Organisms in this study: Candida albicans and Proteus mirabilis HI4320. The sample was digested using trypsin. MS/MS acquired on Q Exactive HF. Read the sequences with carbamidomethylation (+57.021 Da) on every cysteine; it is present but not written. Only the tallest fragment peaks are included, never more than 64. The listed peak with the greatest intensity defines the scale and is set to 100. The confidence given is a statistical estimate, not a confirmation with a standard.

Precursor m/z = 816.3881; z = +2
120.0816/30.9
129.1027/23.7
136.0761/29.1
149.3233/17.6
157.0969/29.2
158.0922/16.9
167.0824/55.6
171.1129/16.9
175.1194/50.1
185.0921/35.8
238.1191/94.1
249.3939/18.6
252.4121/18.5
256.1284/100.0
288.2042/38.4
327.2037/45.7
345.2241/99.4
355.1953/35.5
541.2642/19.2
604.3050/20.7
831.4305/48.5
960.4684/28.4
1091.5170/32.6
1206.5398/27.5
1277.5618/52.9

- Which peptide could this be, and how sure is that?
  PSAVADMENLSGDLGR
ID confidence: 99%

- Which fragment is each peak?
  157.10 -> a2; 158.09 -> y1-NH3; 167.08 -> b2-H2O; 171.11 -> internal AV; 175.12 -> y1; 185.09 -> b2; 238.12 -> b3-H2O; 256.13 -> b3; 327.20 -> a4; 345.22 -> y3; 355.20 -> b4; 541.26 -> b6; 604.31 -> y6; 831.43 -> y8; 960.47 -> y9; 1091.52 -> y10; 1206.54 -> y11; 1277.56 -> y12

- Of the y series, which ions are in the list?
  y1, y3, y6, y8, y9, y10, y11 and y12.

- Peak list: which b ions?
  b2, b3, b4 and b6.

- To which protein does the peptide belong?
  Acetyltransferase (PMI2873, B4EZB3, Proteus mirabilis), residues 250 to 265.

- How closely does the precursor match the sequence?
  From the calculated m/z, 816.3883, an error of -0.3 ppm follows.